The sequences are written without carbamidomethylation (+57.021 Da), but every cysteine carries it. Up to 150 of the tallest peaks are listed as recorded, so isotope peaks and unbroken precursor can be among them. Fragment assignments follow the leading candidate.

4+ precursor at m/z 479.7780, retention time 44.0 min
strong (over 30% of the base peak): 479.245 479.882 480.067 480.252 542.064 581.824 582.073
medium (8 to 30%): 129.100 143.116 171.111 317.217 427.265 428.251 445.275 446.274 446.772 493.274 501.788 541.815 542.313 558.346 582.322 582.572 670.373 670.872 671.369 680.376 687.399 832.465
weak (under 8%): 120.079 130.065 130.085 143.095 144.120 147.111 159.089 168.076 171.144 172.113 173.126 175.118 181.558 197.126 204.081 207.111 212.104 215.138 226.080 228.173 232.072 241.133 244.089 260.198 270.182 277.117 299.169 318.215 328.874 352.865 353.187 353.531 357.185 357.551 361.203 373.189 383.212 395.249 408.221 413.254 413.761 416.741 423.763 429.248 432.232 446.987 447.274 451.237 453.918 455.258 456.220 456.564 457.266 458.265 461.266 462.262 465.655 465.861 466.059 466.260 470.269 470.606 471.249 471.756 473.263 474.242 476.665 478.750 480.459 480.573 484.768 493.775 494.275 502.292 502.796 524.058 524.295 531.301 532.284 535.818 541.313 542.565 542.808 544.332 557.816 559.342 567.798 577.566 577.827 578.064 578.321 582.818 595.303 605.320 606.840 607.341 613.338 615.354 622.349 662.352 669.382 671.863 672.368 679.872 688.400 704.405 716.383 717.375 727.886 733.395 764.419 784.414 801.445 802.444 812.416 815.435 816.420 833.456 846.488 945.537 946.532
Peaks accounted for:
120.079: immonium F
129.100: y1-H2O+
130.085: y1-NH3+
143.116: a2+
144.120: a2+ isotope
147.111: y1+
171.111: b2+
172.113: b2+ isotope
260.198: y2+
270.182: b3+
299.169: internal LQG
317.217: y3+
427.265: y4-H2O+
428.251: y4-NH3+
429.248: b9-NH3++
445.275: y4+
493.274: b10-NH3++
493.775: b10-NH3++ isotope
494.275: b10-NH3++ 2nd isotope
501.788: b10++
502.292: b10++ isotope
502.796: b10++ 2nd isotope
606.840: b12-NH3++
607.341: b12-NH3++ isotope
615.354: b12++
669.382: y6-H2O+
670.373: y6-NH3+
679.872: b13++
687.399: y6+
688.400: y6+ isotope
784.414: y7-NH3+
801.445: y7+
802.444: y7+ isotope
815.435: y15-NH3++
Possible sequences: {"AVVKKGGSFQLNELQGLK": "almost certain"}
Chemical formula: C86H146N24O25
Theoretical neutral mass: 1915.0891 Da
Bonds covered: 10 of 17
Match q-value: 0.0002
Source protein: Lactotransferrin (LTF, P02788)
Location: 115-132
Measured neutral mass: 1915.083 Da
Order not fixed by the main ion series: A1-V2, K4-Q10

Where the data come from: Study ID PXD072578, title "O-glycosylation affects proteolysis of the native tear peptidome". The sample is from Homo sapiens. Sample details: material: tear fluid; extract: endogenous peptides (10 kDa filtrate). Was there a digestion step? No, the peptides were measured without protease treatment. These are HCD spectra acquired on Orbitrap Eclipse.